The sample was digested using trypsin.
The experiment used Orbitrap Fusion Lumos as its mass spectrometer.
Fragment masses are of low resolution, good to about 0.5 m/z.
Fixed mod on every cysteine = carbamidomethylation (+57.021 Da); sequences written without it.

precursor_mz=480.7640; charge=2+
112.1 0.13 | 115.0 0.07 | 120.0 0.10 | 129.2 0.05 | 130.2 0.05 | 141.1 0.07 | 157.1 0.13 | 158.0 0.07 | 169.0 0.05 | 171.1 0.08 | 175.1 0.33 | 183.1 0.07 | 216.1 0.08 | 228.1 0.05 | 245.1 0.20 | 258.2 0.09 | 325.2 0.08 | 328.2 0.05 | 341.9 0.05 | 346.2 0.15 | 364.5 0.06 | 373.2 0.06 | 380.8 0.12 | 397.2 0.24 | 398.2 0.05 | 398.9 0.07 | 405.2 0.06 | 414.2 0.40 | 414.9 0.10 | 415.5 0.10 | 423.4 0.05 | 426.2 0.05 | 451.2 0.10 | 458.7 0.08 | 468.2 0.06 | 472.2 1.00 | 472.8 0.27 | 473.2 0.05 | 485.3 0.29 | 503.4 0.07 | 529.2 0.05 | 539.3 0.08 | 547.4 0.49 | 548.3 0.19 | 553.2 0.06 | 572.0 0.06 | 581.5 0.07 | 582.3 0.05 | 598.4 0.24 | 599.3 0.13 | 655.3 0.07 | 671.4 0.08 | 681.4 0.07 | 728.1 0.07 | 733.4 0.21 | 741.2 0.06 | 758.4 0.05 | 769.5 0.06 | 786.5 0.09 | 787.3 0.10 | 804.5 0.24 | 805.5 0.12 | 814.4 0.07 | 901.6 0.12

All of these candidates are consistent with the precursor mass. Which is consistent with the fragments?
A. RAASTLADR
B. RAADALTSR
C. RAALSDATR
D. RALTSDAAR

RAADALTSR, candidate B. In terms of matched b and y ions, the counts are 6 for A, 9 for B, 5 for C and 7 for D.

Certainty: 0.99
Marked peaks:
175.1 → y1
547.4 → y5
733.4 → y7
804.5 → y8
228.1 → b2
414.2 → b4
485.3 → b5
598.4 → b6
786.5 → b8
157.1 → y1-H2O
245.1 → y2-NH3
346.2 → y3-NH3
787.3 → y8-NH3
397.2 → b4-NH3
468.2 → b5-NH3
681.4 → b7-H2O
769.5 → b8-NH3
129.2 → a1
758.4 → a8
472.2 → precursor-H2O++
398.2 → b4-NH3 isotope
548.3 → y5 isotope
805.5 → y8 isotope